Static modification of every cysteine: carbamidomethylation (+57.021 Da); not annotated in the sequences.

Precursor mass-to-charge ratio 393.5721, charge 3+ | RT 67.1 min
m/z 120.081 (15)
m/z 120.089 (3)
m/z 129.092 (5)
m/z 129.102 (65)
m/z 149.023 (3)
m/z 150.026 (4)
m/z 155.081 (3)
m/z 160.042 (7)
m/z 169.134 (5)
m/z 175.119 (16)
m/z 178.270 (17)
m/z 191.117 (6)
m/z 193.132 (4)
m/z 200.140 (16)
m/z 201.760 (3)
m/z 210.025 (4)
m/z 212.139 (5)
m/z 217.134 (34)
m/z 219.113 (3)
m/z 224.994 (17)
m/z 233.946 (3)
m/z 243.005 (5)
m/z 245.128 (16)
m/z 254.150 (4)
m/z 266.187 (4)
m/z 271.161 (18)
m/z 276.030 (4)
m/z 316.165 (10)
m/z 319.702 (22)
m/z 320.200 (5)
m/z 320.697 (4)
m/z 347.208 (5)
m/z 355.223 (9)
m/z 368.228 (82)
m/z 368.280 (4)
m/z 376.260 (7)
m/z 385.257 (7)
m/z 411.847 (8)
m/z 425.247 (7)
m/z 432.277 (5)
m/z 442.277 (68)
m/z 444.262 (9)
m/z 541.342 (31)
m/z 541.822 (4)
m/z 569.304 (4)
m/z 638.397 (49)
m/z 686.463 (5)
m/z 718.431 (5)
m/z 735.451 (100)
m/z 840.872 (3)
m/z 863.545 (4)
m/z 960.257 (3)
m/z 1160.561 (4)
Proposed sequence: PFAKPPVGPLR
Reliability: 99%
Mods: none; Molecular formula: C57H91N15O12; Theoretical neutral mass: 1177.6972 Da; Mass error: -2.3 ppm; Bond coverage: 8 of 10; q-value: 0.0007
Assignments: y1 = 175.119, y3 = 385.257, y3++ = 193.132, y4 = 442.277, y5 = 541.342, y6 = 638.397, y6++ = 319.702, y7 = 735.451, y7++ = 368.228, y8 = 863.545, y8++ = 432.277, b2 = 245.128, b3 = 316.165, b4 = 444.262, b5++ = 271.161, y4-NH3 = 425.247, y7-NH3 = 718.431, a2 = 217.134, int(GP) = 155.081, int(FA-CO) = 191.117, int(AK) = 200.140, int(FA) = 219.113, int(PVG) = 254.150, int(FAK) = 347.208, imm F = 120.081

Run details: The sample was taken from Mus musculus. The sample: material: kidney; time: adult; extract: 80S ribosome (monosome) proteins. Proteins were digested with trypsin. These are HCD spectra acquired on Orbitrap Fusion Lumos.